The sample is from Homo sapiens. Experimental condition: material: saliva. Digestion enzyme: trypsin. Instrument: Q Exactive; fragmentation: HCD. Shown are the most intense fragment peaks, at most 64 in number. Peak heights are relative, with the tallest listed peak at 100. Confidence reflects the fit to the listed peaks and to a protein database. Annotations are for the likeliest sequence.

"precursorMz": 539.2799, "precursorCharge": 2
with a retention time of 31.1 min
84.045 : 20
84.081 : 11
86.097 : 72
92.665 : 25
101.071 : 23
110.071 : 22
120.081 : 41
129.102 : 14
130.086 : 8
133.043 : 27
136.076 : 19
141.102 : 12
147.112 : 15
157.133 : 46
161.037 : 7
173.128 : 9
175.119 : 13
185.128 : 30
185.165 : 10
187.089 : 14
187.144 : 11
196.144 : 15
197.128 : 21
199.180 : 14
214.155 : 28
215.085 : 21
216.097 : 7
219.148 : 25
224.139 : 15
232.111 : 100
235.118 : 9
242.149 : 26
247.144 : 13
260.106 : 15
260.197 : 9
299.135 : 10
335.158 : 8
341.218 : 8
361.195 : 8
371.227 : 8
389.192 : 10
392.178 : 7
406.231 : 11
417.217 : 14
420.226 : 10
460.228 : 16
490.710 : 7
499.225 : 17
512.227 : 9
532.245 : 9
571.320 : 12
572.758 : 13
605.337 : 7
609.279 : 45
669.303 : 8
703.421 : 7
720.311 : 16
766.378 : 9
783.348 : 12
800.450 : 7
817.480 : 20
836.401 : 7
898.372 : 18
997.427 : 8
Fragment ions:
  84.045 imm Q-NH3
  86.097 imm L/I
  101.071 a1
  110.071 imm H
  214.155 a2
  224.139 b2-H2O
  242.149 b2
  341.218 b3
  389.192 int PGPH
  420.226 b8-H2O²⁺
  460.228 int PGPHA
  512.227 y5
  605.337 b6-H2O
  609.279 y6
  720.311 y7-NH3
  836.401 y8
Interpretation: QLVQPGPHAM
Posterior probability: 70%
Neutral mass: 1076.545 Da